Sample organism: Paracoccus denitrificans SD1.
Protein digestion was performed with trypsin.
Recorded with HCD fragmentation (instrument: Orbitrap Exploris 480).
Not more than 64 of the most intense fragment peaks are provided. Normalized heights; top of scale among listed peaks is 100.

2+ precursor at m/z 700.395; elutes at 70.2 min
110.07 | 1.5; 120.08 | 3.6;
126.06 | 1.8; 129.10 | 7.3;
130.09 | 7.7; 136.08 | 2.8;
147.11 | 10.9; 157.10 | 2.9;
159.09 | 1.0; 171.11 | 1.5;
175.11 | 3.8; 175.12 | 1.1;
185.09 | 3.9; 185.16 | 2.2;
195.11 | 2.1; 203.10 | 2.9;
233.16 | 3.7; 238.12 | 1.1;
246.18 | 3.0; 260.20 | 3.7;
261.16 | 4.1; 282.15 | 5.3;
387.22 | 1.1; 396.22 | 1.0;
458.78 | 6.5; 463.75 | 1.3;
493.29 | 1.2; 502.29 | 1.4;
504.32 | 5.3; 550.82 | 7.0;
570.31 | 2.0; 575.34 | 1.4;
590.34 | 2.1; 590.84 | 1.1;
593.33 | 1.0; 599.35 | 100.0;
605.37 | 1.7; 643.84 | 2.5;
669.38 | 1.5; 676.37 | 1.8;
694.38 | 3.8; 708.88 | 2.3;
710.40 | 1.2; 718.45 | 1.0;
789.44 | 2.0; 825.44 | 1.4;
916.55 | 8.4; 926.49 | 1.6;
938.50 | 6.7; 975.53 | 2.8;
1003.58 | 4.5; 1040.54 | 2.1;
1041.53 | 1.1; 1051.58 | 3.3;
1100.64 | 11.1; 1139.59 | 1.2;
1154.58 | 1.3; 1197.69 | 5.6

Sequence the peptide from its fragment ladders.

The 2+ precursor ion, m/z 700.395, has neutral mass 1398.775 Da.

y-ion series, C-terminus onward, starting at 19.018 (water plus a proton):
y1 147.11: +128.09 = K
y2 260.20: +113.09 = L/I
y4 504.32: +244.12 = a gap, perhaps F + P, or L/I + M
y5 605.37: +101.05 = T
y6 718.45: +113.08 = L/I
y8 916.55: +198.10 = a gap, perhaps P + T
y9 1003.58: +87.03 = S
y10 1100.64: +97.06 = P
y11 1197.69: +97.05 = P
Subtracting the last y ion from MH+: 202.09 = a gap, perhaps A + M, or C + V, or T + T

Partial sequence: <gap 202.09>PPS<gap 198.10>LT<gap 244.12>LK. Mass does not tell L from I, so L stands for either.

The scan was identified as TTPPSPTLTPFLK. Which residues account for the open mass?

TT weighs 202.095, for the gap of 202.09.
PT weighs 198.100, for the gap of 198.10.
PF weighs 244.121, for the gap of 244.12.
The peptide's calculated mass is 1398.776 Da.

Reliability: secure, 99%
Assignments:
* 147.11 = y1 +K
* 260.20 = y2 +L
* 504.32 = y4 +PF
* 605.37 = y5 +T
* 718.45 = y6 +L
* 916.55 = y8 +PT
* 458.78 = y8++
* 1003.58 = y9 +S
* 502.29 = y9++
* 1100.64 = y10 +P
* 550.82 = y10++
* 1197.69 = y11 +P
* 599.35 = y11++
* 203.10 = b2 +TT
* 129.10 = y1-H2O
* 130.09 = y1-NH3
* 493.29 = y9-H2O++
* 590.34 = y11-H2O++
* 590.84 = y11-NH3++
* 185.09 = b2-H2O
* 282.15 = b3-H2O
* 175.11 = a2
* 195.11 = PP internal
* 233.16 = FL-CO internal
* 261.16 = FL internal
* 593.33 = PPSPTL internal
* 120.08 = Imm-F